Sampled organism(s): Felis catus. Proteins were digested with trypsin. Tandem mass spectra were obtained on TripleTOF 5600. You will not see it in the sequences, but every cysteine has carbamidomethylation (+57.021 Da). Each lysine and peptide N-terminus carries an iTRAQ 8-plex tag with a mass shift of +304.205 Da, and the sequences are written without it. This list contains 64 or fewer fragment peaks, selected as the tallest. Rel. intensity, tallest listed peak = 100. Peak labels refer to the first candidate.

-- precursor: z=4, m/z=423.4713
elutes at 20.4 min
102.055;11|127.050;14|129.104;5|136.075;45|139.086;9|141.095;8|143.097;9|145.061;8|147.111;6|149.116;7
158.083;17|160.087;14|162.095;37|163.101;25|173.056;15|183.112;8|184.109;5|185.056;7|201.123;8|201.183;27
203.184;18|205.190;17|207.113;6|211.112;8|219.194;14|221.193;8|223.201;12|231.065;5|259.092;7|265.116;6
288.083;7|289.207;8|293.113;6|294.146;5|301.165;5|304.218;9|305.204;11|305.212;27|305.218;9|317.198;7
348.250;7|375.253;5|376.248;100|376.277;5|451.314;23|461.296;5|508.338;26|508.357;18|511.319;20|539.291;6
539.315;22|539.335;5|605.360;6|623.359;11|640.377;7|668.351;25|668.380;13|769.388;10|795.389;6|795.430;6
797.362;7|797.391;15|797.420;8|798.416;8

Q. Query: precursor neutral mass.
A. Multiplying (m/z − 1.00728) by 4 gives a neutral mass of 1689.856 Da.

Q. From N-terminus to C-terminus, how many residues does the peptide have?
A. Residues: 10.

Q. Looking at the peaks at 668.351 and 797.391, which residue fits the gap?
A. Gap 129.040: glutamate (E), residue mass 129.043.

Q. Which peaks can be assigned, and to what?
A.
451.31 → y1 +K
508.34 → y2 +G
623.36 → y3 +D
376.25 → b1 +A
539.32 → b2 +Y
668.35 → b3 +E
797.39 → b4 +E
605.36 → y3-H2O
348.25 → a1
511.32 → a2
288.08 → internal-GDD
102.06 → imm. E
136.08 → imm. Y
305.21 → tag ion

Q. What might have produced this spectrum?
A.
- AYEEVGDDGK (confidence 0.99)

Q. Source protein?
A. Myomesin 2 (MYOM2, A0ABI7VVK2), residues 987 to 996.

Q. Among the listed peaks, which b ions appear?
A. b1, b2, b3 and b4.